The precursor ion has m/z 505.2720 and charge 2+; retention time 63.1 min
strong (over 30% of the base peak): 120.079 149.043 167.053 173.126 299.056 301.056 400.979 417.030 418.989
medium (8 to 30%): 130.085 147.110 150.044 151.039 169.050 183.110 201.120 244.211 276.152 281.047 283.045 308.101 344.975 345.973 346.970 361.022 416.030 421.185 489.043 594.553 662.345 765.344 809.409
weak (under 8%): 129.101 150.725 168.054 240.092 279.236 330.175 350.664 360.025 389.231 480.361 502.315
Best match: SIFC[Carbamidomethyl]IIEK
Certainty: 0.99
Modifications: carbamidomethylation on C4
Molecular formula: C46H76N10O13S
Calculated monoisotopic mass: 1008.5314 Da
Error: -1.9 ppm
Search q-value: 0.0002
Order taken from the database: S1-I2
Fragment ions: 120.079 = F immonium | 129.101 = y1-H2O | 130.085 = y1-NH3 | 147.110 = y1 | 173.126 = a2 | 183.110 = b2-H2O | 201.120 = b2 | 276.152 = y2 | 330.175 = b3-H2O | 389.231 = y3 | 421.185 = int(IFC[Carbamidomethyl]) | 502.315 = y4 | 662.345 = y5 | 809.409 = y6

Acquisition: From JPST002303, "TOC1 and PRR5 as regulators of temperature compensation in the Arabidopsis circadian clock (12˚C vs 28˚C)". The sample derives from Arabidopsis thaliana. The study asks how the Arabidopsis circadian clock keeps a period near 24 h across ambient temperatures, focusing on the clock proteins TOC1 and PRR5 and their temperature-dependent degradation by the E3 ligase LKP2. These proteomics runs compare plants at 12 °C and 28 °C. Digestion was done with trypsin. Mass spectrometer: Orbitrap Exploris 480. Fragmentation method: HCD.